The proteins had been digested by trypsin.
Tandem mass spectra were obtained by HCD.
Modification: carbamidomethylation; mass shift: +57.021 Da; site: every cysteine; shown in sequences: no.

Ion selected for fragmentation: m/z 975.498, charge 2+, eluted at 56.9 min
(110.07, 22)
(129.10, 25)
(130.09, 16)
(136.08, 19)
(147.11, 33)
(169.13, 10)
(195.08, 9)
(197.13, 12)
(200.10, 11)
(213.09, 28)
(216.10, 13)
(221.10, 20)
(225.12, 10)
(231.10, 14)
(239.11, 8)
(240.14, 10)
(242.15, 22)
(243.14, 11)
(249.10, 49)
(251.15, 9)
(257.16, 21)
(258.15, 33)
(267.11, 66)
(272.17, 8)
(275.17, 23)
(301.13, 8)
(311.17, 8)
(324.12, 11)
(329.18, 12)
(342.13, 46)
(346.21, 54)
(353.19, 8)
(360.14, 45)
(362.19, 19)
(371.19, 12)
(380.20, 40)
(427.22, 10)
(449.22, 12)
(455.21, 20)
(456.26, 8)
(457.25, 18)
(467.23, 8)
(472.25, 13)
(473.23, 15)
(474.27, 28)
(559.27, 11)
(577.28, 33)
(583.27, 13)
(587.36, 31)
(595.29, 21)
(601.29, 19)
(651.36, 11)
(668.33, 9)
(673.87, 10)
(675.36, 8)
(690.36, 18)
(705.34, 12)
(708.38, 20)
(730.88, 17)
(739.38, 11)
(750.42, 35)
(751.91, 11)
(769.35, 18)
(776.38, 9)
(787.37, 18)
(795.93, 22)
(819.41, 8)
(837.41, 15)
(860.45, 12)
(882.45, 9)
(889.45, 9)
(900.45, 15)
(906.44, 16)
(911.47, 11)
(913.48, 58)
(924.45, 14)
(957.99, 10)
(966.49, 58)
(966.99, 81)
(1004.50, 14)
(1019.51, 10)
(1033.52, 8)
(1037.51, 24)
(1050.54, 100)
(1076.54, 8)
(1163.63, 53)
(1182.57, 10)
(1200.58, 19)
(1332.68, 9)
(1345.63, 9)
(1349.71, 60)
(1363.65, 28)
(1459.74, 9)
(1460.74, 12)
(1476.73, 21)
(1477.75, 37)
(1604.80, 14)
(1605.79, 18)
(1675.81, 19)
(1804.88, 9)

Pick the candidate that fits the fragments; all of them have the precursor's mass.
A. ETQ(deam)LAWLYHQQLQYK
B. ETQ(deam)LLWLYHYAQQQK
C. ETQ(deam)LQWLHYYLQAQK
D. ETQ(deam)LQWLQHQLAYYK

C

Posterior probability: 99%
Annotated peaks: 110.07 is imm. H, 129.10 is y(1)-H2O, 130.09 is y(1)-NH3, 136.08 is imm. Y, 147.11 is y(1), 200.10 is QA internal, 213.09 is b(2)-H2O, 231.10 is b(2), 242.15 is LQ internal, 243.14 is Q(deam)L internal, 251.15 is LH internal, 257.16 is y(2)-H2O, 258.15 is y(2)-NH3, 275.17 is y(2), 301.13 is HY internal, 329.18 is y(3)-NH3, 342.13 is b(3)-H2O, 346.21 is y(3), 360.14 is b(3), 371.19 is Q(deam)LQ internal, 455.21 is b(4)-H2O, 456.26 is y(4)-H2O, 457.25 is y(7)++, 472.25 is TQ(deam)LQ internal, 473.23 is b(4), 474.27 is y(4), 577.28 is LHYY internal, 583.27 is b(5)-H2O, 587.36 is y(5), 601.29 is b(5), 675.36 is y(10)++, 730.88 is y(11)-NH3++, 739.38 is y(11)++, 750.42 is y(6), 769.35 is b(6)-H2O, 787.37 is b(6), 795.93 is y(12)++, 860.45 is y(13)++, 882.45 is b(7)-H2O, 900.45 is b(7), 913.48 is y(7), 966.49 is parent-H2O++, 966.99 is parent-NH3++, 1019.51 is b(8)-H2O, 1033.52 is y(8)-NH3, 1037.51 is b(8), 1050.54 is y(8), 1163.63 is y(9), 1182.57 is b(9)-H2O, 1200.58 is b(9), 1332.68 is y(10)-NH3, 1345.63 is b(10)-H2O, 1349.71 is y(10), 1363.65 is b(10), 1460.74 is y(11)-NH3, 1476.73 is b(11), 1604.80 is b(12), 1605.79 is b(12) 13C, 1675.81 is b(13)